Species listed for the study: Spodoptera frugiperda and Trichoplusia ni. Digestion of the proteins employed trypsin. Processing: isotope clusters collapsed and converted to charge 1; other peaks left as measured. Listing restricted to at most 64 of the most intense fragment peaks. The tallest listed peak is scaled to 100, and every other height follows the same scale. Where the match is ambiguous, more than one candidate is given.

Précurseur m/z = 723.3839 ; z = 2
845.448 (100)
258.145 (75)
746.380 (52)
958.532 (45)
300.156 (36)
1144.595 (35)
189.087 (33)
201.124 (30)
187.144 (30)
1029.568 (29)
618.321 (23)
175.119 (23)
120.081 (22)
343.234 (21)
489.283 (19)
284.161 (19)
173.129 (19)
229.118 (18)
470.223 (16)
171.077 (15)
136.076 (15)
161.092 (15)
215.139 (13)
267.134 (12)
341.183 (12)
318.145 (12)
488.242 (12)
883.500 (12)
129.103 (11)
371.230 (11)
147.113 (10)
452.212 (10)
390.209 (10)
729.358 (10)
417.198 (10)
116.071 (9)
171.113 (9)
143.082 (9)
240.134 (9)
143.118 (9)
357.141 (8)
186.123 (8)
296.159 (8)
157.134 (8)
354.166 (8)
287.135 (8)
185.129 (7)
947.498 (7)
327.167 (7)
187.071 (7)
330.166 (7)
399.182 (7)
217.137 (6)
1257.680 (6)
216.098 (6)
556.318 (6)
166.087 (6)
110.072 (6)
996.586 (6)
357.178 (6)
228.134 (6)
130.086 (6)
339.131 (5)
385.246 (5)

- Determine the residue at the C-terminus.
  Arginine, i.e. R.

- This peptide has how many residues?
  A total of 13 residues.

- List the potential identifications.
  STLDAVIQEVNTR (0.85) / STLDAIVQEVNTR (0.10)
Two adjacent residues could be the other way round.

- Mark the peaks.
  161.092: a2, 171.077: b2-H2O, 175.119: y1, 189.087: b2, 284.161: b3-H2O, 300.156: internal-LDA, 330.166: internal-TLD, 357.178: internal-QEV, 390.209: y3, 417.198: b4, 470.223: b5-H2O, 489.283: y4, 618.321: y5, 729.358: y6-NH3, 746.380: y6, 958.532: y8, 1029.568: y9, 1144.595: y10, 1257.680: y11

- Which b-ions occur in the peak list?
  b2 and b4.

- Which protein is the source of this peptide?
  SFRICE_028457 (SFRICE_028457, A0A2H1W3U2, Spodoptera frugiperda), residues 285 to 297.

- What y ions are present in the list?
  y1, y3, y4, y5, y6, y8, y9, y10 and y11.

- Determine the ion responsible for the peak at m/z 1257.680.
  m/z 1257.680 is due to y11, that is, the last 11 residues (LDAVIQEVNTR), charge 1+.